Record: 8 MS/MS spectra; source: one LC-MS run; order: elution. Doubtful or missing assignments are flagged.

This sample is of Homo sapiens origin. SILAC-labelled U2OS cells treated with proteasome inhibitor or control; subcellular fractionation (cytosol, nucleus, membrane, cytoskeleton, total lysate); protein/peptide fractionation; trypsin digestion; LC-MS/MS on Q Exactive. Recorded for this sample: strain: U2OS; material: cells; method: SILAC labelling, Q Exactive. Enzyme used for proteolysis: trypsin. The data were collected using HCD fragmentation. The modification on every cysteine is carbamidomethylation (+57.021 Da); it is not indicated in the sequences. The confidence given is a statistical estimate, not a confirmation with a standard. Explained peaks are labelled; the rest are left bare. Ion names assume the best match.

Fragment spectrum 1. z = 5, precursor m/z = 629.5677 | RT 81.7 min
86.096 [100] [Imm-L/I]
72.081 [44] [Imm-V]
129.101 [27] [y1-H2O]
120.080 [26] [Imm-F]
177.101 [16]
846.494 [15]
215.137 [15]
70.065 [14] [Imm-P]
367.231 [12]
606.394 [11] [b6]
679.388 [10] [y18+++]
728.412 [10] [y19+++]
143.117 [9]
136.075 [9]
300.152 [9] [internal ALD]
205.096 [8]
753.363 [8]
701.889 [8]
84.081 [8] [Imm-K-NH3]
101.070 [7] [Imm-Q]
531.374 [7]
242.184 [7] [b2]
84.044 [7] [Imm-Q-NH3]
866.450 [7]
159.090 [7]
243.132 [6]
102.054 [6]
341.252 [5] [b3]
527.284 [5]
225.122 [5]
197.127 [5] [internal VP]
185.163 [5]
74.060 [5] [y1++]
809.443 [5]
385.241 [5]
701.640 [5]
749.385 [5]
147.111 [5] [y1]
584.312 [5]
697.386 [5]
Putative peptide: LKVPPAINQFTQALDRQTATQLLKLAHK
Reliability: 60%

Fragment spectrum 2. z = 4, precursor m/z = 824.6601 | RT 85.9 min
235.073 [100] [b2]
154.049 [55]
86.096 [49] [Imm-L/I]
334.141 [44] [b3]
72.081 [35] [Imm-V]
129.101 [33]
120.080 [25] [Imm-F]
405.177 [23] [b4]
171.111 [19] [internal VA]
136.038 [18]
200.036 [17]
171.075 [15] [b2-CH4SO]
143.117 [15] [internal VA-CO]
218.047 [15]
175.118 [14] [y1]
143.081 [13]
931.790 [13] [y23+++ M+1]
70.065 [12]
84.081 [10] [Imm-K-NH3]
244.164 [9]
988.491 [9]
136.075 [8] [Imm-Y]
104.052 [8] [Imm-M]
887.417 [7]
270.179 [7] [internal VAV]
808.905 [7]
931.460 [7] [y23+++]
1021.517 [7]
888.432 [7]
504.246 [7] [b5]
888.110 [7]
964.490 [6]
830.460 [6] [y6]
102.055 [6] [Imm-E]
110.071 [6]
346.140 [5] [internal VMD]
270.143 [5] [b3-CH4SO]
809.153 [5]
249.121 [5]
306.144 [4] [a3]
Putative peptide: SM[Oxidation]VAVMDSDTTGKLGFEEFKYLWNNIKR
Reliability: 60%

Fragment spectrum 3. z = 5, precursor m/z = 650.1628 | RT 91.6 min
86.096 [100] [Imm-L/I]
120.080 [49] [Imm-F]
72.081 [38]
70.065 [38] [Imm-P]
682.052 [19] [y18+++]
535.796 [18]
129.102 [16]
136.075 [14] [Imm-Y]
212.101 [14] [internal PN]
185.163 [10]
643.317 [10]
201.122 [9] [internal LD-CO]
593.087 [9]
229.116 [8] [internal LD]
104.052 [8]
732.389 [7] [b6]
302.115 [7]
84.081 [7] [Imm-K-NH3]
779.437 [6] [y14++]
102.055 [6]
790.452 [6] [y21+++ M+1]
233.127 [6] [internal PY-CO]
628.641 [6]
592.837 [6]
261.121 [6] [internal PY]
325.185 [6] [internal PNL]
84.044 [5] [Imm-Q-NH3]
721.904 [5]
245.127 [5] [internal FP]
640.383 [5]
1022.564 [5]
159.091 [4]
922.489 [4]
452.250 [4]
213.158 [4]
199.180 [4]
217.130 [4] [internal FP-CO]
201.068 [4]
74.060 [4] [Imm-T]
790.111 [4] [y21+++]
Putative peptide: FKLDLDFPNLPYLLDGKNKITQSNAILR
Reliability: 60%

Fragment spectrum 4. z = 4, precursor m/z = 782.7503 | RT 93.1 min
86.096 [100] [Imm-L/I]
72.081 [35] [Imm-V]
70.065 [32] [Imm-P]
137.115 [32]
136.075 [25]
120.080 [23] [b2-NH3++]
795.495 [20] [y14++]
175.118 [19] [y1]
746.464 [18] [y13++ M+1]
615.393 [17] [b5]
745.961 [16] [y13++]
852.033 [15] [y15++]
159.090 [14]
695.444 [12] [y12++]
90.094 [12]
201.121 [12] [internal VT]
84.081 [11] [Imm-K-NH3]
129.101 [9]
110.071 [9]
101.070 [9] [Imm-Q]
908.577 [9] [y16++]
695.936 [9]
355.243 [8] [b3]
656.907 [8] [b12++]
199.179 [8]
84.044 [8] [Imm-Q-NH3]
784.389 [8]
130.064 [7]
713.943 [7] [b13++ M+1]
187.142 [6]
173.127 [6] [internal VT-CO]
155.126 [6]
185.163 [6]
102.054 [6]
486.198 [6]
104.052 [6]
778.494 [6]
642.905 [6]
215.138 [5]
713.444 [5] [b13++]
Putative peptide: RVVFLKQLASGLLLVTGPLVLNRVPLRR
Reliability: 90%
Mods: none
Precursor mass error: +3.9 ppm

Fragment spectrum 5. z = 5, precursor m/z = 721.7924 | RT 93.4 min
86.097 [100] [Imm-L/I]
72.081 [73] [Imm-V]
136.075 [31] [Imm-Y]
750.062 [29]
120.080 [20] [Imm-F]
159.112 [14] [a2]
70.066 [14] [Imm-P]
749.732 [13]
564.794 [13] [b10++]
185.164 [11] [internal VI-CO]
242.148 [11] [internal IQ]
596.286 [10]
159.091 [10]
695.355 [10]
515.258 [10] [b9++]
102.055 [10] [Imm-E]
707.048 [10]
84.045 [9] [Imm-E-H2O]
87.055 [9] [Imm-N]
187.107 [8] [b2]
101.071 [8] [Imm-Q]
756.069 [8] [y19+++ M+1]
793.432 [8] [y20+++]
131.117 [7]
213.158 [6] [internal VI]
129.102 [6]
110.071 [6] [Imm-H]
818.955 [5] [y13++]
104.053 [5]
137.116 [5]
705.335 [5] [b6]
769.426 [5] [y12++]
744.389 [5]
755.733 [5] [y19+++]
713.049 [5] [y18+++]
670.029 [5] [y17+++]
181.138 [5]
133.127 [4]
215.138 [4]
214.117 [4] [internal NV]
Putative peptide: SVYAHFPINVVIQENGSLVEIRNFLGEKYIR
Reliability: 90%
Mods: none
Precursor mass error: +1.5 ppm

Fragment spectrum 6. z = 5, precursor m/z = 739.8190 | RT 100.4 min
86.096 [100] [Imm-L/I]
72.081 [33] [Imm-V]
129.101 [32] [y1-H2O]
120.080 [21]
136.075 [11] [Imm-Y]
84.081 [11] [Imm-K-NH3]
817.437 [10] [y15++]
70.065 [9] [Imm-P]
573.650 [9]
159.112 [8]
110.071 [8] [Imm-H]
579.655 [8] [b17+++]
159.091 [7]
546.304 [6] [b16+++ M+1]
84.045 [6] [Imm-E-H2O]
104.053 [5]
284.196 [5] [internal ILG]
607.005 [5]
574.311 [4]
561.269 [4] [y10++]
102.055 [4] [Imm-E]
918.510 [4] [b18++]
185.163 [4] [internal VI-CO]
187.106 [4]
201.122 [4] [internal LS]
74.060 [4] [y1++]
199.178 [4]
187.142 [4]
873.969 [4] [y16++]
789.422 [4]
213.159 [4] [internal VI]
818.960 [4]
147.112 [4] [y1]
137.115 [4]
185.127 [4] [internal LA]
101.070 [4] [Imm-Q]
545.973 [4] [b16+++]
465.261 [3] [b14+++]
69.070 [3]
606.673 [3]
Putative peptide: KELASALKSALSGHLETVILGLLKTPAQYDASELK
Reliability: 60%

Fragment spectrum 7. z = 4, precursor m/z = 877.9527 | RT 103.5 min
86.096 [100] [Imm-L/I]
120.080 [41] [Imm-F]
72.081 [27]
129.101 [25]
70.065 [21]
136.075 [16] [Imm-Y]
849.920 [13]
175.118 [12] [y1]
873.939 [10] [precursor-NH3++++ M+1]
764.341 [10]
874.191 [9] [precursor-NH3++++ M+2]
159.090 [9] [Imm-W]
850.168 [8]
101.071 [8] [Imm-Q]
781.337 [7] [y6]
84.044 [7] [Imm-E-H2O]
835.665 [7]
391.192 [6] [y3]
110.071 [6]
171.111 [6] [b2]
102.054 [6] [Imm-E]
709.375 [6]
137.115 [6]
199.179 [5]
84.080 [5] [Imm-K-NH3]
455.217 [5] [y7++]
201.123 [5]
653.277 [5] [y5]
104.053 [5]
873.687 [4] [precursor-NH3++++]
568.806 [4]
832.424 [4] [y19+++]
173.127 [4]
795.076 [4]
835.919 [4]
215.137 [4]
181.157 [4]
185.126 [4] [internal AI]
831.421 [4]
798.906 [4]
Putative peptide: LGFEEFKYLWNNIKRWQAIYKQFDTDR
Reliability: 90%
Mods: none
Precursor mass error: +2.5 ppm

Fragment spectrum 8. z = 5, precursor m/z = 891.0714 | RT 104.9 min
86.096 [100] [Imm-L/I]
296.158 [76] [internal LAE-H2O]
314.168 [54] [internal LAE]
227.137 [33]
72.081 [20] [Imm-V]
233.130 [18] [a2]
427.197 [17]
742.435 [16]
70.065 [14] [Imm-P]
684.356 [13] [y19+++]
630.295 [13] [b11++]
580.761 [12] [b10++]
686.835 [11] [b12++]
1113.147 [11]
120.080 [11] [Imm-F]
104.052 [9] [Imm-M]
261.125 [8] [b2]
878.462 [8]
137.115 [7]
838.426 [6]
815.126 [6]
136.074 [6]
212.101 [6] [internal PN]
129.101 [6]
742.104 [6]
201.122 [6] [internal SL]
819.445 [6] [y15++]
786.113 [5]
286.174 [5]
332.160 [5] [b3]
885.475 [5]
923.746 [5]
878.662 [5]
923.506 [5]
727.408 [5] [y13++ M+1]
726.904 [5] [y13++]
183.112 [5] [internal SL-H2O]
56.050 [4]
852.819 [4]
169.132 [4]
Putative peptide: M[Oxidation]LAEDELRDAVLLVFANKQDLPNAMNAAEITDKLGLHSLR
Reliability: 60%